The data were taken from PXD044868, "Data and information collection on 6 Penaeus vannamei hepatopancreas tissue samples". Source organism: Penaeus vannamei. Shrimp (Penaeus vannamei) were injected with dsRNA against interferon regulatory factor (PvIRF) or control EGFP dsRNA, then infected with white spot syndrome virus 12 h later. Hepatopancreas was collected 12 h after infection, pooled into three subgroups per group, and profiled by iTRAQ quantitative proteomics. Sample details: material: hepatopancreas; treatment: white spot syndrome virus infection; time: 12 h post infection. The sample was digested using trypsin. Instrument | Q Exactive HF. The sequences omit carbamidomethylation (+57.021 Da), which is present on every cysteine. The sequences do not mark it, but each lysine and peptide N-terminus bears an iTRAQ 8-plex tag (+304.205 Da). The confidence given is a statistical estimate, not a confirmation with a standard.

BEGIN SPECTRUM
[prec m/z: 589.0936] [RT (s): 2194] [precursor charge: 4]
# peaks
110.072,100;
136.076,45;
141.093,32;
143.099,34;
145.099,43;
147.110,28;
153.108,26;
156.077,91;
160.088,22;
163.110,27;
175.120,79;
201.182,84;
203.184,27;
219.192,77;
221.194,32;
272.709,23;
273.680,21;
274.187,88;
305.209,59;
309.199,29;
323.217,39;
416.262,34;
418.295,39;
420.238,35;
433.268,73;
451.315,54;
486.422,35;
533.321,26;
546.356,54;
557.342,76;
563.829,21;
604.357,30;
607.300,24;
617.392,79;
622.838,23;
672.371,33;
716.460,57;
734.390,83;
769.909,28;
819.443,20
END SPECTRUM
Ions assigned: 136.08 imm(Y), 175.12 y1, 416.26 y3, 433.27 b1, 546.36 b2, 563.83 y6++, 617.39 b3, 716.46 b4, 734.39 y9++, 769.91 y10++, 819.44 y11++
Likeliest peptide: QLAVVAPEDKYDIQR
Confidence: 90%
Elemental formula: C91[13C]14H173N27[15N]2O31
Share of listed intensity explained: 31%
Protein: Zinc finger RNA-binding protein (C7M84_023410, A0A3R7Q1B7)
Protein positions: 115-129